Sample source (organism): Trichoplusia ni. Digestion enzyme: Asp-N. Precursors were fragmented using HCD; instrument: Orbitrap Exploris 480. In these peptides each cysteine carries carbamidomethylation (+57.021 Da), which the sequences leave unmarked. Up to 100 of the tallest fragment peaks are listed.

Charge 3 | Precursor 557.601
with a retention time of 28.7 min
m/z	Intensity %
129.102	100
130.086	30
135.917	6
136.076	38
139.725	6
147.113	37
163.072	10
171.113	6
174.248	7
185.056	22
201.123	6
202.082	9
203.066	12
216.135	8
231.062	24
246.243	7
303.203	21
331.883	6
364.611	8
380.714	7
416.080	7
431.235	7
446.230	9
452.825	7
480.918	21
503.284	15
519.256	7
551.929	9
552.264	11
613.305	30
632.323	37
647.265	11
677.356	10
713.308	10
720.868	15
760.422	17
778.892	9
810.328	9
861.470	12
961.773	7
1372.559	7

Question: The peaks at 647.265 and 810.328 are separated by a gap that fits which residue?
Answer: The gap comes to 163.063. The residue that fits is tyrosine (Y), residue mass 163.063.

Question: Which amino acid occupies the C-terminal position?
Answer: Residue: lysine (K).

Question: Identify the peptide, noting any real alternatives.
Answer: DDSKSNYTKEAEGVK (confident)

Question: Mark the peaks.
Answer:
129.102  y1-H2O
130.086  y1-NH3
136.076  imm(Y)
147.113  y1
202.082  int SN
203.066  a2
216.135  int SK
231.062  b2
303.203  y3
380.714  y7²⁺
431.235  y8²⁺
480.918  y13³⁺
503.284  y5
519.256  y14³⁺
551.929  precursor-NH3³⁺
552.264  precursor-NH3³⁺ iso1
613.305  y11²⁺
632.323  y6
647.265  b6
677.356  y12²⁺
713.308  b13²⁺
720.868  y13²⁺
760.422  y7
810.328  b7
861.470  y8